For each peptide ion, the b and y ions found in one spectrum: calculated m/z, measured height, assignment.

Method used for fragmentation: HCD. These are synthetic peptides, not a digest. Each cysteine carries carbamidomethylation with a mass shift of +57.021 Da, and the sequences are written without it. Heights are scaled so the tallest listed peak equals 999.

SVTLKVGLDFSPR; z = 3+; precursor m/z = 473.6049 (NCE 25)
187.108,160 (b2)
253.640,10 (y4^2)
272.172,20 (y2)
288.155,20 (b3)
359.204,40 (y3)
506.272,80 (y4)
509.788,200 (y9^2)
566.330,90 (y10^2)
616.854,999 (y11^2)
621.299,70 (y5)
666.388,20 (y12^2)
734.383,20 (y6)
791.405,130 (y7)
890.473,110 (y8)
913.535,10 (b9)
1018.568,30 (y9)

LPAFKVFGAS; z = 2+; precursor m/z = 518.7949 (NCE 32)
106.050,160 (y1)
177.087,70 (y2)
211.144,140 (b2)
234.108,10 (y3)
282.181,40 (b3)
381.177,40 (y4)
429.250,10 (b4)
462.253,999 (y9^2)
480.245,30 (y5)
608.340,110 (y6)
656.413,30 (b6)
755.409,300 (y7)
803.481,20 (b7)
826.446,410 (y8)
860.503,20 (b8)
923.499,150 (y9)
931.540,30 (b9)

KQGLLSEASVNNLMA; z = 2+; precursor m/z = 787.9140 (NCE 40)
221.095,825 (y2)
257.161,275 (b2)
314.182,500 (b3)
427.266,575 (b4)
457.751,150 (b9^2)
540.350,875 (b5)
621.328,200 (b12^2)
627.382,300 (b6)
756.425,575 (b7)
827.462,600 (b8)
914.494,999 (b9)
1013.563,575 (b10)
1127.605,425 (b11)
1241.648,250 (b12)

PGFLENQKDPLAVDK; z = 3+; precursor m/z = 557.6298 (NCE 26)
147.113,193 (y1)
155.081,322 (b2)
262.140,290 (y2)
302.150,226 (b3)
321.695,161 (y6^2)
361.208,97 (y3)
379.208,64 (y7^2)
415.234,161 (b4)
432.245,97 (y4)
443.256,64 (y8^2)
515.254,902 (b9^2)
544.277,193 (b5)
563.780,32 (b10^2)
564.306,193 (y10^2)
620.322,97 (b11^2)
628.828,193 (y11^2)
642.382,644 (y6)
655.841,129 (b12^2)
658.320,64 (b6)
685.370,258 (y12^2)
705.375,97 (b13^2)
757.409,290 (y7)
758.904,451 (y13^2)
762.888,129 (b14^2)
786.378,64 (b7)
787.415,999 (y14^2)
885.504,64 (y8)
1029.500,32 (b9)

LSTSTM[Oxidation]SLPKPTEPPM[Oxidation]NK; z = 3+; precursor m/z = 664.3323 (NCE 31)
147.113,60 (y1)
201.123,350 (b2)
261.156,110 (y2)
301.652,50 (y5^2)
408.191,20 (y3)
465.223,180 (y8^2)
505.244,110 (y4)
529.271,50 (y9^2)
577.797,180 (y10^2)
602.297,999 (y5)
634.339,60 (y11^2)
637.286,40 (b6)
677.855,140 (y12^2)
724.318,30 (b7)
731.339,50 (y6)
751.373,140 (y13^2)
801.897,160 (y14^2)
845.413,190 (y15^2)
895.937,350 (y16^2)
929.440,460 (y8)
939.453,320 (y17^2)
1057.535,30 (y9)
1154.587,450 (y10)
1267.672,20 (y11)
1354.703,40 (y12)

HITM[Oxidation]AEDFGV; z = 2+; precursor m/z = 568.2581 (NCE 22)
118.086,260 (y1)
175.108,999 (y2)
251.150,30 (b2)
322.176,260 (y3)
350.160,110 (b6^2)
352.198,20 (b3)
407.674,350 (b7^2)
437.203,100 (y4)
481.208,210 (b8^2)
499.233,70 (b4)
509.719,440 (b9^2)
566.246,20 (y5)
570.270,130 (b5)
637.283,10 (y6)
699.313,290 (b6)
814.340,819 (b7)
961.408,849 (b8)
1018.430,500 (b9)

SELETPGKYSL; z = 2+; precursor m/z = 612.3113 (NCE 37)
132.102,90 (y1)
217.082,999 (b2)
219.134,120 (y2)
330.166,190 (b3)
332.687,80 (y6^2)
382.197,20 (y3)
383.211,20 (y7^2)
459.209,40 (b4)
510.292,110 (y4)
560.256,20 (b5)
567.314,100 (y5)
664.366,619 (y6)
765.414,180 (y7)
894.457,30 (y8)
1005.489,10 (b9)
1007.541,20 (y9)

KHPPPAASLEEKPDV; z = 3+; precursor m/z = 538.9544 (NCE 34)
118.086,100 (y1)
230.637,100 (b4^2)
233.113,67 (y2)
266.161,355 (b2)
279.163,178 (b5^2)
314.682,222 (b6^2)
330.166,999 (y3)
350.200,200 (b7^2)
393.716,211 (b8^2)
415.219,78 (y7^2)
450.259,67 (b9^2)
458.261,289 (y4)
458.735,11 (y8^2)
460.267,155 (b4)
514.780,33 (b10^2)
578.298,67 (y11^2)
579.301,44 (b11^2)
587.304,444 (y5)
626.825,189 (y12^2)
628.357,300 (b6)
643.349,44 (b12^2)
675.351,167 (y13^2)
699.394,300 (b7)
716.346,755 (y6)
743.880,78 (y14^2)
749.388,22 (b14^2)
786.426,300 (b8)
829.430,200 (y7)
916.462,144 (y8)
987.499,55 (y9)
1157.595,22 (b11)

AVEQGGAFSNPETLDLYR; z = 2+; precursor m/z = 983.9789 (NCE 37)
171.113,460 (b2)
175.119,410 (y1)
300.155,140 (b3)
338.182,200 (y2)
428.214,20 (b4)
451.266,999 (y3)
485.235,40 (b5)
542.257,30 (b6)
566.293,250 (y4)
613.294,30 (b7)
679.377,110 (y5)
780.425,250 (y6)
909.468,60 (y7)
1006.520,789 (y8)
1120.563,170 (y9)
1207.595,360 (y10)
1354.664,260 (y11)
1425.701,70 (y12)
1482.722,90 (y13)
1539.744,200 (y14)
1667.802,20 (y15)

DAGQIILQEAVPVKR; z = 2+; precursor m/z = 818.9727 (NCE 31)
175.119,240 (y1)
187.071,220 (b2)
244.093,110 (b3)
372.151,769 (b4)
485.235,609 (b5)
499.335,789 (y4)
576.859,60 (y10^2)
598.320,330 (b6)
598.404,150 (y5)
633.401,120 (y11^2)
669.441,240 (y6)
711.404,90 (b7)
725.941,80 (y13^2)
761.459,100 (y14^2)
798.483,330 (y7)
926.542,619 (y8)
968.505,70 (b9)
1039.626,999 (y9)
1152.710,849 (y10)
1265.794,290 (y11)

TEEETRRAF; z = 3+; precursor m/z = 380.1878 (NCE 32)
166.086,80 (y1)
231.098,130 (b2)
237.123,30 (y2)
275.166,10 (y4^2)
325.690,270 (y5^2)
390.212,160 (y6^2)
393.224,50 (y3)
454.733,819 (y7^2)
519.254,999 (y8^2)

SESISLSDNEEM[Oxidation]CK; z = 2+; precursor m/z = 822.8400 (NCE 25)
147.113,30 (y1)
217.082,190 (b2)
304.114,350 (b3)
307.143,80 (y2)
417.198,80 (b4)
454.179,80 (y3)
504.230,90 (b5)
571.229,20 (y9^2)
583.221,80 (y4)
614.745,50 (y10^2)
617.314,40 (b6)
671.287,60 (y11^2)
712.264,40 (y5)
714.803,110 (y12^2)
826.307,130 (y6)
941.334,250 (y7)
1028.366,999 (y8)
1062.459,30 (b10)
1141.450,370 (y9)
1228.482,959 (y10)
1341.566,70 (y11)
1428.598,120 (y12)

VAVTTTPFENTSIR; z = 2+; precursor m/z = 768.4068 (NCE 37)
171.113,410 (b2)
175.119,150 (y1)
270.181,90 (b3)
288.203,20 (y2)
371.229,40 (b4)
375.235,40 (y3)
476.283,40 (y4)
482.248,80 (y8^2)
532.772,20 (y9^2)
590.326,150 (y5)
719.368,90 (y6)
866.437,100 (y7)
963.489,999 (y8)
1064.537,190 (y9)
1165.585,210 (y10)
1248.611,20 (b12)
1266.632,220 (y11)
1365.701,30 (y12)

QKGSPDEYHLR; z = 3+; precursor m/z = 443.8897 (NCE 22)
175.119,87 (y1)
213.135,174 (y3^2)
288.203,174 (y2)
294.666,434 (y4^2)
359.188,326 (y5^2)
371.672,22 (b7^2)
416.701,43 (y6^2)
425.262,391 (y3)
465.227,999 (y7^2)
508.743,87 (y8^2)
537.254,695 (y9^2)
578.275,22 (b10^2)
588.325,174 (y4)
601.302,87 (y10^2)
613.294,43 (b6)
717.368,65 (y5)
742.337,43 (b7)
832.395,43 (y6)
929.448,22 (y7)